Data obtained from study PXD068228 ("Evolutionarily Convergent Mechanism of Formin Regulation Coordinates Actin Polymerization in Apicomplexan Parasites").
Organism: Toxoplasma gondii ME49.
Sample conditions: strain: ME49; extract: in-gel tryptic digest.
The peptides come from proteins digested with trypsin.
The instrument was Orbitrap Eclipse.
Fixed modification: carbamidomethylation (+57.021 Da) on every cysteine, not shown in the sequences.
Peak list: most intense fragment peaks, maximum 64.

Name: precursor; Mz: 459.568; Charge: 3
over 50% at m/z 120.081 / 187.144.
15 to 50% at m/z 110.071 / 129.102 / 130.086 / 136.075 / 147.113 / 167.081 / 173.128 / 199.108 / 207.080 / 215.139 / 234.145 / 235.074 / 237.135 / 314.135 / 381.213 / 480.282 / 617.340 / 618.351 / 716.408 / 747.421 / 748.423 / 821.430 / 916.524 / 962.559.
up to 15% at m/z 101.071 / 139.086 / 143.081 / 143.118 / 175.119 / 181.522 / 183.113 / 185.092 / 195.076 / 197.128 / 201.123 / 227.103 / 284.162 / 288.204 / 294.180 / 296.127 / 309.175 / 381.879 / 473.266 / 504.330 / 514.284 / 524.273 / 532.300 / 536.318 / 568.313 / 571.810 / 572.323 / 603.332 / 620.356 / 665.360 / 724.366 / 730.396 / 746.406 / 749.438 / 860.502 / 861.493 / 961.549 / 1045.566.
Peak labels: y1 147.113 | y2 234.145 | y3 381.213 | y4 480.282 | y5 617.340 | y5++ 309.175 | y6 716.408 | y8 916.524 | y9 1045.566 | y10++ 571.810 | b2 235.074 | y1-H2O 129.102 | y1-NH3 130.086 | y9-H2O++ 514.284 | a2 207.080 | SPE internal 314.135 | imm. H 110.071 | imm. F 120.081
ID: M(ox)SPESIVHVFSK
Certainty: very high
PTMs: oxidation on M1 | Formula: C61H97N15O19S | Calculated monoisotopic mass: 1375.6806 Da | Bond coverage: 9 of 11 | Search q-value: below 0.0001 | From protein: Bacterial alpha-2-macroglobulin MG10 domain-containing protein (TGME49_215910, A0A125YHY7) | Residues: 2610-2621 | Species: Toxoplasma gondii | Measured neutral mass: 1375.682 Da | Residues whose order the peaks leave open: M1-S2, S5-I6